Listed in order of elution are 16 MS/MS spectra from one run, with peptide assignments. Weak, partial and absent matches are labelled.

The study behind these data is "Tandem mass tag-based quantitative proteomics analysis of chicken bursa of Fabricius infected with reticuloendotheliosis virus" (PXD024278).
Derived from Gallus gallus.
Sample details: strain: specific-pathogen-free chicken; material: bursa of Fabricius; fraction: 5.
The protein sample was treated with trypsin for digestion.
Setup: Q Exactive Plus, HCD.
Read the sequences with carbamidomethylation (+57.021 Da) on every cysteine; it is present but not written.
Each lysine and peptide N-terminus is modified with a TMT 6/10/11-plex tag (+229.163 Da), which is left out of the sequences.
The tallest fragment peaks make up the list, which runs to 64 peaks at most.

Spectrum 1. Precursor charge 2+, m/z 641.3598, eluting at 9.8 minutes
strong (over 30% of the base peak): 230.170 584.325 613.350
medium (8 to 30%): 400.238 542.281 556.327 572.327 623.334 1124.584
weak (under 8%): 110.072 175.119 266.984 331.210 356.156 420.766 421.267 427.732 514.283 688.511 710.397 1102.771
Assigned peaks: none
Sequences that fit: unassigned

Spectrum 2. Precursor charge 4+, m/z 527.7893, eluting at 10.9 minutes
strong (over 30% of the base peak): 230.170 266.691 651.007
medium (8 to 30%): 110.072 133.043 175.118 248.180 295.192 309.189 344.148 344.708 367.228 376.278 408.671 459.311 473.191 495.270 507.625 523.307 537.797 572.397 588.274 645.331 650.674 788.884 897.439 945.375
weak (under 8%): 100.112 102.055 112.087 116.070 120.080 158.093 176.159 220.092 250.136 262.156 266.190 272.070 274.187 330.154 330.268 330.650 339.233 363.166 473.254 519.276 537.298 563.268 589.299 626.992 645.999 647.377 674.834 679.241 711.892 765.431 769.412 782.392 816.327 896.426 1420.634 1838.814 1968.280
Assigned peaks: 102.055: imm E; 112.087: imm R-NH3; 133.043: imm C(cam); 158.093: y1-NH3; 175.118: y1; 230.170: tag ion; 266.691: y2(2+); 473.254: b2; 507.625: y8(3+); 537.797: b5(2+); 588.274: b3; 674.834: b7(2+); 788.884: b9(2+)
Sequences that fit:
- NEDEKCNLDKR: leaning, 70%

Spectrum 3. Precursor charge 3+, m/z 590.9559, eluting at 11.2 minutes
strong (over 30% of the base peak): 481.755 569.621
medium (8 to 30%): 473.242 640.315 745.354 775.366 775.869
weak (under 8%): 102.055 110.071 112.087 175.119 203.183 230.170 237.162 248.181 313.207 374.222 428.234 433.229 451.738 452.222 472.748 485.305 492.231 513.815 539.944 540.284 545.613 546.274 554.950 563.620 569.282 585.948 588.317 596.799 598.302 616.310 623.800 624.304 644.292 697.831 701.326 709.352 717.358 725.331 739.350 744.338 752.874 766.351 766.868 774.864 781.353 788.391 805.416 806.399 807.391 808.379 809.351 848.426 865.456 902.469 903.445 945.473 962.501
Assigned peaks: none
Sequences that fit: unassigned

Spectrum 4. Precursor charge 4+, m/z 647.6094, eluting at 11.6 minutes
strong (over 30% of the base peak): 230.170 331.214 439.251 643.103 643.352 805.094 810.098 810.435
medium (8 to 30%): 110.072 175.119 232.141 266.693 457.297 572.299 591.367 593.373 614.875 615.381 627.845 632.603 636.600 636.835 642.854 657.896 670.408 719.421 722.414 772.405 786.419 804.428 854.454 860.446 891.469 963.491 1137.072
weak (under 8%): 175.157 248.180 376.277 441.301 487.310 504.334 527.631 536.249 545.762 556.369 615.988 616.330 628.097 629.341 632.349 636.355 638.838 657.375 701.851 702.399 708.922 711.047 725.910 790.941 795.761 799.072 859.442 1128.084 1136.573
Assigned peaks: none
Sequences that fit: none found

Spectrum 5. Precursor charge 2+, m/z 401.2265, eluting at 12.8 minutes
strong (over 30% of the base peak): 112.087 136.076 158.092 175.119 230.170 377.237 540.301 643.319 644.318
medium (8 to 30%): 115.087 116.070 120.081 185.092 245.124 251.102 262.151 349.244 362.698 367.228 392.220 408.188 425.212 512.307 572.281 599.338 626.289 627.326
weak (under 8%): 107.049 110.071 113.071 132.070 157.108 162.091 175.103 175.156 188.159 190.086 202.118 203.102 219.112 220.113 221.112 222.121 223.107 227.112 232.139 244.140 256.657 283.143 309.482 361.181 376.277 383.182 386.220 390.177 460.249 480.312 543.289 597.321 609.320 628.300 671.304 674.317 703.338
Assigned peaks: none
Sequences that fit: no reliable match

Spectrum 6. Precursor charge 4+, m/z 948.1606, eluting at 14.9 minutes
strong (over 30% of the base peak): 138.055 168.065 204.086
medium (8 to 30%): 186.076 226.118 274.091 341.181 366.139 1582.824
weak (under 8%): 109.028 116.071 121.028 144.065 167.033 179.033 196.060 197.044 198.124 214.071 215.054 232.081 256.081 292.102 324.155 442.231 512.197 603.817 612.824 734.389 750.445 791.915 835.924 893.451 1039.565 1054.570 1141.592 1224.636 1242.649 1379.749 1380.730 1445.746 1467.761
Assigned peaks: none
Sequences that fit: not identified

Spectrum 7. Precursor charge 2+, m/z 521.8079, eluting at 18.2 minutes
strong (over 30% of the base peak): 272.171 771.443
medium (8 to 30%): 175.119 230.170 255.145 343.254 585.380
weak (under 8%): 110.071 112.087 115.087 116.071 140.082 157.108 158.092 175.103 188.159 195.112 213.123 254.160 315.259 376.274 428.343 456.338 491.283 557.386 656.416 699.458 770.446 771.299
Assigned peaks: 112.087: imm R-NH3; 157.108: y1-H2O; 158.092: y1-NH3; 175.119: y1; 230.170: tag ion; 254.160: y2-H2O; 255.145: y2-NH3; 272.171: y2; 315.259: a1; 343.254: b1; 428.343: a2; 456.338: b2; 557.386: a3; 585.380: b3; 656.416: b4; 771.443: b5
Sequences that fit:
- ILEADPR: fairly confident, 95%

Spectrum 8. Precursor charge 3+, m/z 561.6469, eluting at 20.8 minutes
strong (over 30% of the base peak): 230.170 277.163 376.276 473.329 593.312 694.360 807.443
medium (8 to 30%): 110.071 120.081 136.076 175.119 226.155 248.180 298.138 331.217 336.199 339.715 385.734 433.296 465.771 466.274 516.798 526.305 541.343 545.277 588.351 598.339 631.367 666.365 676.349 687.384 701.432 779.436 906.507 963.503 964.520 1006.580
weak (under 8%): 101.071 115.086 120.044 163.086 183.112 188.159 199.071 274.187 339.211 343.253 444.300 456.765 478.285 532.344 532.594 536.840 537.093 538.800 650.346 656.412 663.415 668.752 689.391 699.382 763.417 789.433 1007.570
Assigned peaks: none
Sequences that fit: unknown

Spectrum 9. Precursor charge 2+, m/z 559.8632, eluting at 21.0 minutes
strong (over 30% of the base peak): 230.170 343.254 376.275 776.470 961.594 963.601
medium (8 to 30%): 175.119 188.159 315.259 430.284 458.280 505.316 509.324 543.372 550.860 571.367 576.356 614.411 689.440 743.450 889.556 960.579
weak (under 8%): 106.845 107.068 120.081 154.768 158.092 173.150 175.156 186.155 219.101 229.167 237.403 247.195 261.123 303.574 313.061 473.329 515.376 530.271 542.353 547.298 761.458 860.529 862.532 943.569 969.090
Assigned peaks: none
Sequences that fit: no reliable match

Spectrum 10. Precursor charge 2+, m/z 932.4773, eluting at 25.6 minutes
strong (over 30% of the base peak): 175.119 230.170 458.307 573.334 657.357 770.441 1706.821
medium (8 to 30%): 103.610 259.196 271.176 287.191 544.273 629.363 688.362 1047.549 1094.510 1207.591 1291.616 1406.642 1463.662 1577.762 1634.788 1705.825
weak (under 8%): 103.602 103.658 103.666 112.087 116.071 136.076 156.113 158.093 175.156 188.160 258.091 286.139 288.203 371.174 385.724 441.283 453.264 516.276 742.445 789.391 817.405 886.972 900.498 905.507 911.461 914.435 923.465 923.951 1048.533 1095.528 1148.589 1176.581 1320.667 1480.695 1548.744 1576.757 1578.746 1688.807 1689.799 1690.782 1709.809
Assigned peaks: none
Sequences that fit: unknown

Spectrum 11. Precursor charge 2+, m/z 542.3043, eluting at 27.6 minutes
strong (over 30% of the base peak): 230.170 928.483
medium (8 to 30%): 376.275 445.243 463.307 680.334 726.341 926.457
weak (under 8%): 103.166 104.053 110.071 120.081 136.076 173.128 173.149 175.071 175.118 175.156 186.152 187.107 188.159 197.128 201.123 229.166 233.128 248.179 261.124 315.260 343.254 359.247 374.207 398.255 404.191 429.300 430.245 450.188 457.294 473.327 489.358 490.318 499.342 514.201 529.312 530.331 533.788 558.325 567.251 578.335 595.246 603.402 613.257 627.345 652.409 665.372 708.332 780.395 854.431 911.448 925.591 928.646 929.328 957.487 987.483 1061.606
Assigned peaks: none
Sequences that fit: no reliable match

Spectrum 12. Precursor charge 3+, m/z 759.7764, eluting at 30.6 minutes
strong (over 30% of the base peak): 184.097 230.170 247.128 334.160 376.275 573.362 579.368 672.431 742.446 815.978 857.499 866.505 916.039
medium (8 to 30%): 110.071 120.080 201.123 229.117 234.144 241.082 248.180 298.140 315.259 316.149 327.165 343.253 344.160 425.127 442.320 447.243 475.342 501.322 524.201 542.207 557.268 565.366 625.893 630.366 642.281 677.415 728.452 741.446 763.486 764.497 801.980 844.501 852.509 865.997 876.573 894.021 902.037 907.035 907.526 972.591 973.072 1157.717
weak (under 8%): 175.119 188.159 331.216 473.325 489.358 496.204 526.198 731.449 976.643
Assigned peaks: none
Sequences that fit: unknown

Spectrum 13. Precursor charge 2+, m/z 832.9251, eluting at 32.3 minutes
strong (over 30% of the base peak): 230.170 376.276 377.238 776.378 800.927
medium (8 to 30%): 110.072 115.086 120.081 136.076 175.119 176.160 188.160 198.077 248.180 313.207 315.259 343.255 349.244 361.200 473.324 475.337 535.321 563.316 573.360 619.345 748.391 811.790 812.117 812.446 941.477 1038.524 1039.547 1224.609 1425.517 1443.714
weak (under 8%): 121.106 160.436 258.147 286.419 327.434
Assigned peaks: none
Sequences that fit: no confident match

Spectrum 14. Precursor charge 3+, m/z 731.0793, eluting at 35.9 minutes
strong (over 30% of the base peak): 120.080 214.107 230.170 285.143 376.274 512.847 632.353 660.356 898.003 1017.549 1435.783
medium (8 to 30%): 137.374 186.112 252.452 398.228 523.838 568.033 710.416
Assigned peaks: none
Sequences that fit: not identified

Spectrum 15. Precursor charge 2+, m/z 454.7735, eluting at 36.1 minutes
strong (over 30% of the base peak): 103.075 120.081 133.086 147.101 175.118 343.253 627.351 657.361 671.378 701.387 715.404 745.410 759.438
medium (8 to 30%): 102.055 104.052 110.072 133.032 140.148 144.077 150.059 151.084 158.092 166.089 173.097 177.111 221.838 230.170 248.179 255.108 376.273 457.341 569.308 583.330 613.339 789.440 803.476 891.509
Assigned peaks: none
Sequences that fit: unidentified

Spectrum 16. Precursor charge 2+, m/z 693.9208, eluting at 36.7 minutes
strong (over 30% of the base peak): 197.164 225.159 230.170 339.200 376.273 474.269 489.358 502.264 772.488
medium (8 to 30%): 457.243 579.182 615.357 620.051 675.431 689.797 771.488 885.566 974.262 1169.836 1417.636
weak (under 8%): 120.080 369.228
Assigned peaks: 230.170: tag ion; 376.273: y1; 615.357: b4; 675.431: y4; 772.488: y5; 885.566: y6
Sequences that fit:
- TGNLPAVEK: leaning, 70%